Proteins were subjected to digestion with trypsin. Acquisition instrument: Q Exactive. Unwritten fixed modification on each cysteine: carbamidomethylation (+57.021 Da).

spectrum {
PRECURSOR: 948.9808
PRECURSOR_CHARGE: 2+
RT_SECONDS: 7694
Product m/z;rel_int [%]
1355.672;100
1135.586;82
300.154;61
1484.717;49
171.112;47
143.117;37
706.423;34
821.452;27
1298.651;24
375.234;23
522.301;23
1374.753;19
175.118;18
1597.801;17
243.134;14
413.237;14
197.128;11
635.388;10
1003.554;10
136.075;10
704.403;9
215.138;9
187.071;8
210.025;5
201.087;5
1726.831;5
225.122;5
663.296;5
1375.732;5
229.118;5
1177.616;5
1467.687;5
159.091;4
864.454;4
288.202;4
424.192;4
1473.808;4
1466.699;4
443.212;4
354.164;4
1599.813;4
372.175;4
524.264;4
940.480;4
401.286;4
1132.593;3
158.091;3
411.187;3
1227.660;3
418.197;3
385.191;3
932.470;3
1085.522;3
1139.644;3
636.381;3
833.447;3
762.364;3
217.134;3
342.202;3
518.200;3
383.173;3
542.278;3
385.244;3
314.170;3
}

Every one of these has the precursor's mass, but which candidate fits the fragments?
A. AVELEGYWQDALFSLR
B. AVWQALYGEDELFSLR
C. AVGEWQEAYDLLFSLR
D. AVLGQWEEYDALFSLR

AVELEGYWQDALFSLR (A). How many b and y ions does each candidate match? 18 for A, 7 for B, 7 for C and 9 for D.

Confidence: 99%
Peaks accounted for:
1355.672,y11
1135.586,y9
300.154,b3
1484.717,y12
171.112,b2
143.117,a2
706.423,y6
821.452,y7
1298.651,y10
375.234,y3
522.301,y4
175.118,y1
1597.801,y13
243.134,int. EL
413.237,b4
635.388,y5
136.075,immonium Y
215.138,int. EL-CO
187.071,int. EG
1726.831,y14
225.122,int. EL-H2O
229.118,int. VE
1467.687,y12-NH3
159.091,immonium W
288.202,y2
1466.699,y12-H2O
354.164,int. ELE-H2O
372.175,int. ELE
524.264,b5-H2O
158.091,y1-NH3
762.364,b7
342.202,int. VEL
542.278,b5
385.244,a4